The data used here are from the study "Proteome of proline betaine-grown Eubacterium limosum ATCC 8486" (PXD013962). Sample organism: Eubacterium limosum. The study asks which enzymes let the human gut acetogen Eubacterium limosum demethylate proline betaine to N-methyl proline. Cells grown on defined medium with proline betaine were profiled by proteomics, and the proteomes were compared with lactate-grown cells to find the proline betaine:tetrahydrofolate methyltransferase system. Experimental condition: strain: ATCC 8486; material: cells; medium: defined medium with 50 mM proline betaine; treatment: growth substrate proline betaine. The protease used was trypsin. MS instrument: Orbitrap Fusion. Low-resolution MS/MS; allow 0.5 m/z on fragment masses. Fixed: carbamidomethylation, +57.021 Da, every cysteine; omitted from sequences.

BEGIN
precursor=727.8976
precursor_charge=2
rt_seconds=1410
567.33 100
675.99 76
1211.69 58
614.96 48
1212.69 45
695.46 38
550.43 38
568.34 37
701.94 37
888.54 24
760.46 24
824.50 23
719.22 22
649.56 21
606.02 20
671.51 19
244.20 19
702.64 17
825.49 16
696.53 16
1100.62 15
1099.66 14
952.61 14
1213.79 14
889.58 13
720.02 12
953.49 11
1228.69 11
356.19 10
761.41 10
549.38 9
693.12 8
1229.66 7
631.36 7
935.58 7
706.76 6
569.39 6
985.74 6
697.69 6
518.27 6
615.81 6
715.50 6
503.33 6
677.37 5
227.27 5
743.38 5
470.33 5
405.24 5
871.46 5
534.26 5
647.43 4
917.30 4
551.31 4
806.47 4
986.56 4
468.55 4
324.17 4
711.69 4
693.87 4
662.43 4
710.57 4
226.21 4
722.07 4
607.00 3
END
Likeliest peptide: ILEFQEKPPEPK - 0.99
Modifications: none
Chemical formula: C68H107N15O20
Backbone bonds with an ion: 9 of 11
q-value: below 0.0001
From protein: Glucose-1-phosphate adenylyltransferase (glgC, A0AAC9QTF4)
Protein's organism: Eubacterium limosum
Order taken from the database: P9-E10, P11-K12
Peaks accounted for: y2-H2O (226.21), b2 (227.27), y2 (244.20), b3 or y3-NH3 (356.19), y4 (470.33), b4 (503.33), y5-H2O (549.38), y9++ (550.43), y5 (567.33), y5 isotope (568.34), y10-H2O++ (606.02), y10++ (614.96), b5 (631.36), y11-H2O++ (662.43), y11++ (671.51), y6-H2O (677.37), y6 (695.46), y6 isotope (696.53), prec-H2O++ (719.22), b6-NH3 (743.38), b6 (760.46), b6 isotope (761.41), y7-H2O (806.47), y7 (824.50), b7-NH3 (871.46), b7 (888.54), b7 isotope (889.58), y8-NH3 (935.58), y8 (952.61), y8 isotope (953.49), b8 (985.74), b8 isotope (986.56), y9 (1099.66), b10 (1211.69), b10 isotope (1212.69), y10 (1228.69), y10 isotope (1229.66)